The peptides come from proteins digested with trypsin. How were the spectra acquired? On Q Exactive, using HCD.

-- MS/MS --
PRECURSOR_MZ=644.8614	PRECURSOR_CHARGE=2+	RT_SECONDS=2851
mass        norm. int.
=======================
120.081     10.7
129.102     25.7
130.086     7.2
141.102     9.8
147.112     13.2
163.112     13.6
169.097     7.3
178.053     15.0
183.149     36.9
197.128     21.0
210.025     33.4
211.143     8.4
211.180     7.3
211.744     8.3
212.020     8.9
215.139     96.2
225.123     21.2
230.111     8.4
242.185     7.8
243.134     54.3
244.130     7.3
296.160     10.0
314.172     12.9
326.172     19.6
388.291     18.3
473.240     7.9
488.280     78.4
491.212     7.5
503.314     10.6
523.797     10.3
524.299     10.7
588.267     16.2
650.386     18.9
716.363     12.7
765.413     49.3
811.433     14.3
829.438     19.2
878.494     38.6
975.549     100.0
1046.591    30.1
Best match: ELAPLDFDKLK (prob. 99%)
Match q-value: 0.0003 | Observed mass: 1287.708 Da | Order taken from the database: E1-L2, K9-L10
Fragment matches: imm. F at 120.08; y1-H2O at 129.10; y1-NH3 at 130.09; int AP-CO at 141.10; y1 at 147.11; int AP at 169.10; int PL-CO at 183.15; int PL at 211.14; a2 at 215.14; b2-H2O at 225.12; y2-H2O at 242.19; b2 at 243.13; int DK at 244.13; b3-H2O at 296.16; b3 at 314.17; int PLD at 326.17; y3 at 388.29; int PLDF at 473.24; y8 2+ at 488.28; int LDFD at 491.21; y4 at 503.31; y9 2+ at 523.80; y9 2+ 13C at 524.30; int PLDFD at 588.27; y5 at 650.39; int PLDFDK at 716.36; y6 at 765.41; y7 at 878.49; y8 at 975.55; y9 at 1046.59